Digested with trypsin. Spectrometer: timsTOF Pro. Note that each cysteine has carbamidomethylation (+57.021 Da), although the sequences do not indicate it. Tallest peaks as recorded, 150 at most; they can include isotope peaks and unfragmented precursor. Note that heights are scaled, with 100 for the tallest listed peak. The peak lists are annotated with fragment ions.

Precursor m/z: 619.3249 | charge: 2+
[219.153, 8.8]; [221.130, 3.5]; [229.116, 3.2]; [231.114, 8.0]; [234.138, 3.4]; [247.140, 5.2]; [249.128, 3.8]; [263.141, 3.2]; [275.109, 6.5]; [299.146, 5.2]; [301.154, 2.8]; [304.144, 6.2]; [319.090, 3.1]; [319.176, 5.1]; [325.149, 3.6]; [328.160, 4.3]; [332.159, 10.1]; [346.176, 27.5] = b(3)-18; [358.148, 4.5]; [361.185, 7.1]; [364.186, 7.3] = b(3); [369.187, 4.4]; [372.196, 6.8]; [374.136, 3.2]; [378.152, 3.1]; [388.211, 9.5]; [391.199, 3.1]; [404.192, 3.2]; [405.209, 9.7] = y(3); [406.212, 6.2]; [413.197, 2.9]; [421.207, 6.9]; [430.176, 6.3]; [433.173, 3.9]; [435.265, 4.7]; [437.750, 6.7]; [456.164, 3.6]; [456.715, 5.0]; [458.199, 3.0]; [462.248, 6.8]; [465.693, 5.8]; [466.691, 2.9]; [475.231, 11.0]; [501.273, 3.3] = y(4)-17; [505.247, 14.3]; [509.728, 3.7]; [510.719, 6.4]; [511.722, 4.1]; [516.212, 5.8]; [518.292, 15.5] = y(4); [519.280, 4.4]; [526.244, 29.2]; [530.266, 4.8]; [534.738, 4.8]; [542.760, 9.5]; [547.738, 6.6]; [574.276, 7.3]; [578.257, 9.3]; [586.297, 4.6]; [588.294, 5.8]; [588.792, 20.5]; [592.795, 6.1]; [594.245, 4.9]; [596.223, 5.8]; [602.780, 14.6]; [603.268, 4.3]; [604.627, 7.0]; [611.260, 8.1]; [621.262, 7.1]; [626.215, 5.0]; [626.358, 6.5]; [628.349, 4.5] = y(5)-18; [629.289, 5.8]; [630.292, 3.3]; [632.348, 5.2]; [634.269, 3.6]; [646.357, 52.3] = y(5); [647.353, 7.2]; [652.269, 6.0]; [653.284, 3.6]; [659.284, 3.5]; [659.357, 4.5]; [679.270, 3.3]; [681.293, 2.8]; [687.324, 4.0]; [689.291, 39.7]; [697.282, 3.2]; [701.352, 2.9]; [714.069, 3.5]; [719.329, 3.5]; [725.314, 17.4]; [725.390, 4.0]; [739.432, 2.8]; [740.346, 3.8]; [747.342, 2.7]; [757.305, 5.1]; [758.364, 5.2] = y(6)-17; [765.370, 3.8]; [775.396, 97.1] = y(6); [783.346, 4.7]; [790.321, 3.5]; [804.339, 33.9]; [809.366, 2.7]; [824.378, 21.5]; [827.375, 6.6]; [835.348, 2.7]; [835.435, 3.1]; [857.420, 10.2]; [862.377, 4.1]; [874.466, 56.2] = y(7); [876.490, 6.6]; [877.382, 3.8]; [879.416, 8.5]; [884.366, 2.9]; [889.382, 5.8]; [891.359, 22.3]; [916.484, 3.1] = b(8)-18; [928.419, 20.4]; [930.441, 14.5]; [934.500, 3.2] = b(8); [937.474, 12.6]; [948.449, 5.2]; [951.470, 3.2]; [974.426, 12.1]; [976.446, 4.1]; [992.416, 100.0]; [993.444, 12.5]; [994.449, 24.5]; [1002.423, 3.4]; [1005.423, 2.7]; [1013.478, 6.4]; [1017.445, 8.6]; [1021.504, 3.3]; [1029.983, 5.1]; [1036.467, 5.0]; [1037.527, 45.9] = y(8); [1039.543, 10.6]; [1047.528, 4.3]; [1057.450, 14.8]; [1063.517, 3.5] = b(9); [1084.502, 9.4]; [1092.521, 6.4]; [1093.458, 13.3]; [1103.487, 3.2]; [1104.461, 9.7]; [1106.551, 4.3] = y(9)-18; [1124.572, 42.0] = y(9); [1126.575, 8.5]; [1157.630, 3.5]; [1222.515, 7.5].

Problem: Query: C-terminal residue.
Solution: It is arginine (R).

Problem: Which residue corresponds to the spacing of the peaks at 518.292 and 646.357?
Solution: Observed 128.065, residue mass 128.059, matched to glutamine (Q).

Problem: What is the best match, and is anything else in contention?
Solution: LSYVEQLTER (99%)
Likely interfering peptide: FVNNLM(+15.99)WDGK [z=2] - b(3) 361.185, b(4) 475.231, y(8) 993.444, y(9) 1092.521